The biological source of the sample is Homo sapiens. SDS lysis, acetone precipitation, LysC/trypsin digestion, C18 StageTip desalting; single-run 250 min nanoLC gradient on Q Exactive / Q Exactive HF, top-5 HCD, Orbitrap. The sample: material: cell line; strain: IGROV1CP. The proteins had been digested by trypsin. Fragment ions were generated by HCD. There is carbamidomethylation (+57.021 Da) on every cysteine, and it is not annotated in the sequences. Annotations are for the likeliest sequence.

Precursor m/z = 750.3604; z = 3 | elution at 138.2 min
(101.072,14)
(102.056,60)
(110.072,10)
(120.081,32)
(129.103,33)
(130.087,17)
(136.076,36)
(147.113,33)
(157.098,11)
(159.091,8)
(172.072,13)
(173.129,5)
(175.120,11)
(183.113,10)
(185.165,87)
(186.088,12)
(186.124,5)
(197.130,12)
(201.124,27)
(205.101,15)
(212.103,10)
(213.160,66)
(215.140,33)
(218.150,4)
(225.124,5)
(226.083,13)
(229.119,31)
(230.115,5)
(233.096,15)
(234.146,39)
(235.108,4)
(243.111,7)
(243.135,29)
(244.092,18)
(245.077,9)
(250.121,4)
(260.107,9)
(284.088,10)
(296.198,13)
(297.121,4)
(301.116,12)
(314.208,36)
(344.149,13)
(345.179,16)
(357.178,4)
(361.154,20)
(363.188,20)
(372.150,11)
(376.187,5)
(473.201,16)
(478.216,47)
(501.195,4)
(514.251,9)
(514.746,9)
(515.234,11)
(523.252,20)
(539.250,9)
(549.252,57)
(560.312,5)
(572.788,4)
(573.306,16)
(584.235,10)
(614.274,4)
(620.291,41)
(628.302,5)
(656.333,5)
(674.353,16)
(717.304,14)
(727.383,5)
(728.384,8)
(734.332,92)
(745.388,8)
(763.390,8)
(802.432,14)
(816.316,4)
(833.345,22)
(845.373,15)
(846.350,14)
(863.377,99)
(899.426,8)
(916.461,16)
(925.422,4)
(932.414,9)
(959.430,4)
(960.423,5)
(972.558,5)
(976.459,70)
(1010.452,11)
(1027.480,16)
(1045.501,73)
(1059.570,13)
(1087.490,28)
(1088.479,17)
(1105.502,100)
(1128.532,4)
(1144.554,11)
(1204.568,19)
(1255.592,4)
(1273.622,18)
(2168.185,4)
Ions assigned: y(1) +K = 147.113, y(2) +S = 234.146, y(3) +E = 363.188, y(4) +D = 478.216, y(5) +A = 549.252, y(6) +A = 620.291, y(7) +N = 734.332, y(8) +E = 863.377, y(9) +L = 976.459, y(10) +E = 1105.502, y(11) +V = 1204.568, b(2) +LV = 213.160, b(3) +T = 314.208, b(5) +MQ = 573.306, b(6) +T = 674.353, b(7) +A = 745.388, b(9) +GN = 916.461, b(10) +E = 1045.501, b(12) +VE = 1273.622, y(1)-H2O = 129.103, y(1)-NH3 = 130.087, y(3)-H2O = 345.179, y(7)-NH3 = 717.304, y(8)-H2O = 845.373, y(8)-NH3 = 846.350, y(9)-NH3 = 959.430, y(10)-H2O = 1087.490, y(10)-NH3 = 1088.479, y(19)-NH3^2 = 1010.452, b(3)-H2O = 296.198, b(7)-H2O = 727.383, b(9)-NH3 = 899.426, b(10)-H2O = 1027.480, b(12)-H2O = 1255.592, a(2) = 185.165, internal-GN = 172.072, internal-VT-CO = 173.129, internal-VT-H2O = 183.113, internal-NA = 186.088, internal-VT = 201.124, internal-TM-CO = 205.101, internal-QT-H2O = 212.103, internal-EL-CO = 215.140, internal-EL-H2O = 225.124, internal-NE-H2O = 226.083, internal-EV = 229.119, internal-QT = 230.115, internal-TM = 233.096, internal-AGN = 243.111, internal-EL = 243.135, internal-NE = 244.092, internal-DE = 245.077, internal-MQ = 260.107, internal-GNE = 301.116, internal-LEN = 357.178, internal-TMQ = 361.154, internal-AGNE = 372.150, Q immonium = 101.072, E immonium = 102.056
Proposed peptide: LVTMQTAGNEVELENAADESK
Confidence in the match: 99%
Mods: none; Molecular formula: C92H153N25O38S; Backbone bonds with an ion: 17 of 20